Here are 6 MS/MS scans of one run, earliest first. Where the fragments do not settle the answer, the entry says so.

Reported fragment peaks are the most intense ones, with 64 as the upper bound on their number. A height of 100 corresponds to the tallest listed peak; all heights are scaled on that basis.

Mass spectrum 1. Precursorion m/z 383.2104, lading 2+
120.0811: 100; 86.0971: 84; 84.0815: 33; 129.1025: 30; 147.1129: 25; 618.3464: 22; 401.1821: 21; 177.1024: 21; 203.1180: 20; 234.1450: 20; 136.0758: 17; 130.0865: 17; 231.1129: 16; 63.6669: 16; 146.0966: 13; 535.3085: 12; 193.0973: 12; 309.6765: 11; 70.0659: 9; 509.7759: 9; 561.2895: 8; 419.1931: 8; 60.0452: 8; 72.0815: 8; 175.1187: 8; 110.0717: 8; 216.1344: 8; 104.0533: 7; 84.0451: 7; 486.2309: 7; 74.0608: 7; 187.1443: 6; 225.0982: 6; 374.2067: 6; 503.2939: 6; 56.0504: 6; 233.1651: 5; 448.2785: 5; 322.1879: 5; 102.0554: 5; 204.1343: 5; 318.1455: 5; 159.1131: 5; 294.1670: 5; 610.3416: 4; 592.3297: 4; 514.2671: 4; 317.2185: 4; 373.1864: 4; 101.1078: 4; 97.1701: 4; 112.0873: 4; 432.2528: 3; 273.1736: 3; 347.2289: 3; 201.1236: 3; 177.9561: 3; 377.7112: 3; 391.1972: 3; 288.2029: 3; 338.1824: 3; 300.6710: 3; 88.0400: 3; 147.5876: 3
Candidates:
#1 [Delta:H(2)C(2)]-FGSTLSK (confidence 0.85)
Fragment matches: 147.1129 is y1 | 234.1450 is y2 | 347.2289 is y3 | 448.2785 is y4 | 535.3085 is y5 | 592.3297 is y6 | 231.1129 is b2 | 318.1455 is b3 | 419.1931 is b4 | 129.1025 is y1-H2O | 130.0865 is y1-NH3 | 216.1344 is y2-H2O | 401.1821 is b4-H2O | 514.2671 is b5-H2O | 146.0966 is a1 | 203.1180 is a2 | 391.1972 is a4 | 374.2067 is parent-H2O^2+ | 201.1236 is internal LS | 60.0452 is immonium S | 74.0608 is immonium T | 84.0815 is immonium K-NH3 | 86.0971 is immonium L/I | 101.1078 is immonium K | 120.0811 is immonium F

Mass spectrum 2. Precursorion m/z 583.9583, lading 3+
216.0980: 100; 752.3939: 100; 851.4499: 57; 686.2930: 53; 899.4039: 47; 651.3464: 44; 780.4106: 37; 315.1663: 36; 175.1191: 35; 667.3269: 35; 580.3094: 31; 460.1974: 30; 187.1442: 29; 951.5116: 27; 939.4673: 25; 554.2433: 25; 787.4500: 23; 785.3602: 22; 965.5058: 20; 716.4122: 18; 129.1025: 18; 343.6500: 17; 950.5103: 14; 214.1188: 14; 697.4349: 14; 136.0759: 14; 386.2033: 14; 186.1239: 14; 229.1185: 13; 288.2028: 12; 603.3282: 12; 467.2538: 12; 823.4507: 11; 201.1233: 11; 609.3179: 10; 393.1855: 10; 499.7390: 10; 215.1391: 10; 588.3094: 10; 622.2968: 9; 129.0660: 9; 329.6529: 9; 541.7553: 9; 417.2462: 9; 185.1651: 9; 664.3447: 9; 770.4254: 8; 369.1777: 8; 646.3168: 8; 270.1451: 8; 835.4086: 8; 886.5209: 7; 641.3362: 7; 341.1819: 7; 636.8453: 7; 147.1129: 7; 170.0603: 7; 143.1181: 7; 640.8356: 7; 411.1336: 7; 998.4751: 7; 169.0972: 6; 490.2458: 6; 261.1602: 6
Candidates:
#1 [Acetyl]-RM[Oxidation]NPEVNVTAYELR (confidence 0.80)
Fragment matches: 175.1191 is y1 | 288.2028 is y2 | 417.2462 is y3 | 580.3094 is y4 | 651.3464 is y5 | 752.3939 is y6 | 965.5058 is y8 | 460.1974 is b3 | 686.2930 is b5 | 343.6500 is b5^2+ | 785.3602 is b6 | 393.1855 is b6^2+ | 899.4039 is b7 | 998.4751 is b8 | 499.7390 is b8^2+ | 588.3094 is y10-H2O^2+ | 622.2968 is b5-CH4SO | 835.4086 is b7-CH4SO | 541.7553 is b9-NH3^2+ | 186.1239 is internal VN-CO | 201.1233 is internal VT | 214.1188 is internal VN | 229.1185 is internal EV | 315.1663 is internal NVT | 386.2033 is internal NVTA | 136.0759 is immonium Y

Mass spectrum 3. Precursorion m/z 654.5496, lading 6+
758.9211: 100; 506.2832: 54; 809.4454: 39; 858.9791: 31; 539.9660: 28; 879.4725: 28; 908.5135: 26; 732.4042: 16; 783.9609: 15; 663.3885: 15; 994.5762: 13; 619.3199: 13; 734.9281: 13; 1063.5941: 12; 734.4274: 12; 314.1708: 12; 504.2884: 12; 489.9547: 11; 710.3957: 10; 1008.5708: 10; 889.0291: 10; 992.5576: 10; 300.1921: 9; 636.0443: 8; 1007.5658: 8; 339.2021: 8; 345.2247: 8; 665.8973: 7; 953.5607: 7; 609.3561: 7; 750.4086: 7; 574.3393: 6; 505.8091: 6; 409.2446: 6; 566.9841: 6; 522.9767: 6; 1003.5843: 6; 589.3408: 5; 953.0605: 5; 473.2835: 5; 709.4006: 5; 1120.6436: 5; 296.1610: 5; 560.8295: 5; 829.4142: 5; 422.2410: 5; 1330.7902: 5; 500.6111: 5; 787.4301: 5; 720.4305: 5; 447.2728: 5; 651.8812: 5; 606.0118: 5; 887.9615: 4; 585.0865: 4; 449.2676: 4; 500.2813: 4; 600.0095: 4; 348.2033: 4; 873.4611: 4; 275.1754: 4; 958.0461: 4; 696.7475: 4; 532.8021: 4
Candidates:
#1 LHGLKPVFDIPLHVPIQTVVVTPGNTHILAPLRDGR picked at isotope +2 (confidence 0.99)
Chemical formula: C181H295N51O46
Fragment matches: 449.2676 is y8^2+ | 505.8091 is y9^2+ | 574.3393 is y10^2+ | 710.3957 is y13^2+ | 758.9211 is y14^2+ | 506.2832 is y14^3+ | 809.4454 is y15^2+ | 539.9660 is y15^3+ | 858.9791 is y16^2+ | 908.5135 is y17^2+ | 606.0118 is y17^3+ | 958.0461 is y18^2+ | 1008.5708 is y19^2+ | 275.1754 is b5^2+ | 1007.5658 is b9 | 504.2884 is b9^2+ | 1120.6436 is b10 | 560.8295 is b10^2+ | 609.3561 is b11^2+ | 1330.7902 is b12 | 665.8973 is b12^2+ | 734.4274 is b13^2+ | 489.9547 is b13^3+ | 783.9609 is b14^2+ | 522.9767 is b14^3+ | 889.0291 is b16^2+ | 953.0605 is b17^2+ | 1003.5843 is b18^2+ | 348.2033 is y6-H2O^2+ | 750.4086 is y14-NH3^2+ | 1063.5941 is y20-H2O^2+ | 994.5762 is b18-H2O^2+ | 300.1921 is internal TVV | 339.2021 is internal PIQ | 447.2728 is internal PLHV | 734.9281 is b13^2+ isotope | 953.5607 is b17^2+ isotope

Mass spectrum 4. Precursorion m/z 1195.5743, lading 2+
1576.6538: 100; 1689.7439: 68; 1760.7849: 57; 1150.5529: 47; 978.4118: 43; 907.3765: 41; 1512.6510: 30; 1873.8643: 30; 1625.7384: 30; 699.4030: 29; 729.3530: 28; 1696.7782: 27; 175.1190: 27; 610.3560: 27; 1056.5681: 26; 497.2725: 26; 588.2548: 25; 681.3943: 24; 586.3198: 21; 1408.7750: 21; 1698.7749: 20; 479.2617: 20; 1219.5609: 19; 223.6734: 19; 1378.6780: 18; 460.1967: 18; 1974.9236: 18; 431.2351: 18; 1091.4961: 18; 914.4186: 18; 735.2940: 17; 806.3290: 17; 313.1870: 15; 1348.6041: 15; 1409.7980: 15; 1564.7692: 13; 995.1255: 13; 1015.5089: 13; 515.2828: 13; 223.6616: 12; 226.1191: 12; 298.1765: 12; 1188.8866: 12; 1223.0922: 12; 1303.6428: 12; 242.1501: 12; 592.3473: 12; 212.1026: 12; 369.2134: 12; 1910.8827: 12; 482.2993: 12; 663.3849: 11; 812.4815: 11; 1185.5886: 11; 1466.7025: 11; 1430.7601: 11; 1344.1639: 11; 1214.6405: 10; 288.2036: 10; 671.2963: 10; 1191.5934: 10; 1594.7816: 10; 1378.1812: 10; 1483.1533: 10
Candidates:
#1 IAQTTLAIC[Nethylmaleimide]EQLATAM[Oxidation]GAGC[Nethylmaleimide]R picked at isotope +2 (confidence 0.99)
Chemical formula: C99H166N28O34S3
Fragment matches: 175.1190 is y1 | 460.1967 is y3 | 588.2548 is y5 | 735.2940 is y6 | 806.3290 is y7 | 907.3765 is y8 | 978.4118 is y9 | 1091.4961 is y10 | 1219.5609 is y11 | 1348.6041 is y12 | 1576.6538 is y13 | 1689.7439 is y14 | 1760.7849 is y15 | 1873.8643 is y16 | 1974.9236 is y17 | 313.1870 is b3 | 515.2828 is b5 | 699.4030 is b7 | 812.4815 is b8 | 671.2963 is y6-CH4SO | 914.4186 is y9-CH4SO | 1512.6510 is y13-CH4SO | 1625.7384 is y14-CH4SO | 1696.7782 is y15-CH4SO | 497.2725 is b5-H2O | 610.3560 is b6-H2O | 681.3943 is b7-H2O | 242.1501 is internal QL

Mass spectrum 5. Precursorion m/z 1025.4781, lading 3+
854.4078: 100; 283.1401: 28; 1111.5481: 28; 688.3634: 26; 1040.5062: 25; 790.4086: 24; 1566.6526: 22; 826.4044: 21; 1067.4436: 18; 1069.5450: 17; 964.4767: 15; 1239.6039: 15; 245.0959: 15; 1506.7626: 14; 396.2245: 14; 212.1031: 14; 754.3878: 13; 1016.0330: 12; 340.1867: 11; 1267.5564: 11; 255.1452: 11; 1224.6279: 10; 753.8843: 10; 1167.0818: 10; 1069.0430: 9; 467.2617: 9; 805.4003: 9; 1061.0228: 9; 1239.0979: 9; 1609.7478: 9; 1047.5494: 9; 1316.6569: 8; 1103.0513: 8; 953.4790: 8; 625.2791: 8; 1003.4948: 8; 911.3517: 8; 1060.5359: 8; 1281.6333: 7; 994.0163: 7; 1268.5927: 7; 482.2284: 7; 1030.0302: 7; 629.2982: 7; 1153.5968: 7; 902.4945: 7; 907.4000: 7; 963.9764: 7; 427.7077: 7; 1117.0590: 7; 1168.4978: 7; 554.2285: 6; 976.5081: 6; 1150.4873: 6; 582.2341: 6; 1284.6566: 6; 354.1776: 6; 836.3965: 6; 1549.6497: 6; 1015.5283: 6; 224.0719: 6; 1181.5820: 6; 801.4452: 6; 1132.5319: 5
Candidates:
#1 DPC[Nethylmaleimide]IDGGQGVTVC[Nethylmaleimide]APGGAIASVPQFTM[Oxidation]SK picked at isotope +2 (confidence 0.99)
Chemical formula: C131H206N34O45S3
Fragment matches: 482.2284 is y4 | 629.2982 is y5 | 854.4078 is y7 | 427.7077 is y7^2+ | 953.4790 is y8 | 1040.5062 is y9 | 1111.5481 is y10 | 1224.6279 is y11 | 1506.7626 is y15 | 753.8843 is y15^2+ | 1003.4948 is y19^2+ | 1316.6569 is y26^2+ | 554.2285 is b4 | 911.3517 is b8 | 1067.4436 is b10 | 1168.4978 is b11 | 1267.5564 is b12 | 1566.6526 is b14 | 790.4086 is y7-CH4SO | 836.3965 is y7-H2O | 976.5081 is y9-CH4SO | 1047.5494 is y10-CH4SO | 1150.4873 is b11-H2O | 1549.6497 is b14-NH3 | 212.1031 is internal PGG | 283.1401 is internal APGG | 396.2245 is internal PGGAI | 467.2617 is internal PGGAIA | 754.3878 is y15^2+ isotope

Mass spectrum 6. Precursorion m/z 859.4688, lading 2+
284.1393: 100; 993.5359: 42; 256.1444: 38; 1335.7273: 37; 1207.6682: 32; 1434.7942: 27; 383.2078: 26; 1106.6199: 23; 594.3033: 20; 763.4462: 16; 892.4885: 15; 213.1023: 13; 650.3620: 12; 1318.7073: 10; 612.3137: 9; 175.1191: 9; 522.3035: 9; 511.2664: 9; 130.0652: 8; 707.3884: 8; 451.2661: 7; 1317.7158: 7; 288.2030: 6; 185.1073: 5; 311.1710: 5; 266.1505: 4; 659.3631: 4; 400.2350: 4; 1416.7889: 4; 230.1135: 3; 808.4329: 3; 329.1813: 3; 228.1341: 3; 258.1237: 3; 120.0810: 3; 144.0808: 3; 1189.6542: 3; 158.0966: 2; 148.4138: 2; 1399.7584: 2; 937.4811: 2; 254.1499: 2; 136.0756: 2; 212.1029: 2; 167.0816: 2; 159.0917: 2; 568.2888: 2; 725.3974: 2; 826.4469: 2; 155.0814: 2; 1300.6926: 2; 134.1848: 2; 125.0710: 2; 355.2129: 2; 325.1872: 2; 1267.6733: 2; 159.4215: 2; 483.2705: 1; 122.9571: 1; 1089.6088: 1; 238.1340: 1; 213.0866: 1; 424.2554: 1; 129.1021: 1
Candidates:
#1 [Delta:H(2)C(2)]-AWVQTLTELQAYIR (confidence 0.80)
Fragment matches: 175.1191 is y1 | 288.2030 is y2 | 451.2661 is y3 | 522.3035 is y4 | 650.3620 is y5 | 763.4462 is y6 | 892.4885 is y7 | 993.5359 is y8 | 1106.6199 is y9 | 1207.6682 is y10 | 1335.7273 is y11 | 1434.7942 is y12 | 284.1393 is b2 | 383.2078 is b3 | 511.2664 is b4 | 612.3137 is b5 | 725.3974 is b6 | 826.4469 is b7 | 1267.6733 is b11 | 1189.6542 is y10-H2O | 1317.7158 is y11-H2O | 1318.7073 is y11-NH3 | 659.3631 is y11-H2O^2+ | 1416.7889 is y12-H2O | 594.3033 is b5-H2O | 707.3884 is b6-H2O | 808.4329 is b7-H2O | 937.4811 is b8-H2O | 256.1444 is a2 | 355.2129 is a3 | 483.2705 is a4 | 212.1029 is internal QT-H2O | 228.1341 is internal VQ | 230.1135 is internal QT | 311.1710 is internal VQT-H2O | 329.1813 is internal VQT | 136.0756 is immonium Y | 159.0917 is immonium W

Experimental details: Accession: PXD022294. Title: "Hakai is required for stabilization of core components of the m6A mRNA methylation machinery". The sample was obtained from Drosophila melanogaster. The sample: strain: S2R+; material: cells; genotype: control knockdown (lacZ dsRNA). The digest was prepared with trypsin. The mass spectrometer used was Q Exactive Plus, with HCD as the fragmentation method.